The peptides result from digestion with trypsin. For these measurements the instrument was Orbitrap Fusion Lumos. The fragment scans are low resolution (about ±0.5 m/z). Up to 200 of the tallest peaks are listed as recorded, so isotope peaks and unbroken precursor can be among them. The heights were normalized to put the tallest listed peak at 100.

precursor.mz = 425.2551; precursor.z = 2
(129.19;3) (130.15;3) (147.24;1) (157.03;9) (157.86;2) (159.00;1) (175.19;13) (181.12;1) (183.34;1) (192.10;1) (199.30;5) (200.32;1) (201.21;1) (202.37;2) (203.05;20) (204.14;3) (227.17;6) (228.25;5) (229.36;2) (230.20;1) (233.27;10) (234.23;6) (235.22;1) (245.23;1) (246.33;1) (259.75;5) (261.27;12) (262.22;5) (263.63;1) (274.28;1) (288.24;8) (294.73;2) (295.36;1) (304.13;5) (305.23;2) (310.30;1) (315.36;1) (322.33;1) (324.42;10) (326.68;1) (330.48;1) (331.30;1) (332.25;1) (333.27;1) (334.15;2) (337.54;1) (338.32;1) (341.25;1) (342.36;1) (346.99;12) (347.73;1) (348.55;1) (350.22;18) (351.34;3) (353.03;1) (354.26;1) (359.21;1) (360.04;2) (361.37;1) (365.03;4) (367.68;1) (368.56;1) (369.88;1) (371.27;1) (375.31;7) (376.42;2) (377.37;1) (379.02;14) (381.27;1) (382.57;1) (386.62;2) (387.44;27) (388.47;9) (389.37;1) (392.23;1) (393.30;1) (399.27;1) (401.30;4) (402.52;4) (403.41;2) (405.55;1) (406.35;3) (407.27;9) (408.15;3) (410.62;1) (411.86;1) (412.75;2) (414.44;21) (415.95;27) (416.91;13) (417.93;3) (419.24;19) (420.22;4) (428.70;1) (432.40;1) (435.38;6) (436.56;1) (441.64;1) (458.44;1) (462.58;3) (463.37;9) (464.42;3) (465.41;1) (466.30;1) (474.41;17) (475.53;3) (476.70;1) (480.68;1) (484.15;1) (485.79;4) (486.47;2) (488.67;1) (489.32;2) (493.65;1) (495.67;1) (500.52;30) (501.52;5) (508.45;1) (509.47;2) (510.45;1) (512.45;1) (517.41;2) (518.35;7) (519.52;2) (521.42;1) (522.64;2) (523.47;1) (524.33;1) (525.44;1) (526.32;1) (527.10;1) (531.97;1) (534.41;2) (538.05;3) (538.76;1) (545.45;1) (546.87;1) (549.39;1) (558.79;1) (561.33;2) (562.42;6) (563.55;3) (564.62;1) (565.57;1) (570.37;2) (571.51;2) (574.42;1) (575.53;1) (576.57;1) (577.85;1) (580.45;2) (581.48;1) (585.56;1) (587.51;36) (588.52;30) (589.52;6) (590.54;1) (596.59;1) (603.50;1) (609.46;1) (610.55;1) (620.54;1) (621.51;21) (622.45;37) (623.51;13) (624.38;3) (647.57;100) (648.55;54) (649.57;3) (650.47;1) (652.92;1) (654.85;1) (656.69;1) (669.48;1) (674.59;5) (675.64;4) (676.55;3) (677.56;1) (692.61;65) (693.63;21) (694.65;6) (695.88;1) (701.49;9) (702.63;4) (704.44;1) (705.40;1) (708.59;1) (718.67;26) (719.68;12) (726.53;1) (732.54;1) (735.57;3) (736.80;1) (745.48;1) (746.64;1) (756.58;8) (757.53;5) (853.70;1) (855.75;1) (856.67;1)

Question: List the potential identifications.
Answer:
1. MAFLVLR: firm

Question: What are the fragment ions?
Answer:
288.24  y2+
387.44  y3+
500.52  y4+
647.57  y5+
324.42  y5++
718.67  y6+
203.05  b2+
350.22  b3+
463.37  b4+
562.42  b5+
701.49  y6-NH3+
175.19  y1+ or a2+
351.34  b3+ 13C
388.47  y3+ 13C
464.42  b4+ 13C
501.52  y4+ 13C
648.55  y5+ 13C
702.63  y6-NH3+ 13C
719.68  y6+ 13C

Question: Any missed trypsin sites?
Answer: Zero missed sites.

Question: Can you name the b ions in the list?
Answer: b2, b3, b4 and b5.

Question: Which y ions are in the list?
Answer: y2, y3, y4, y5 and y6.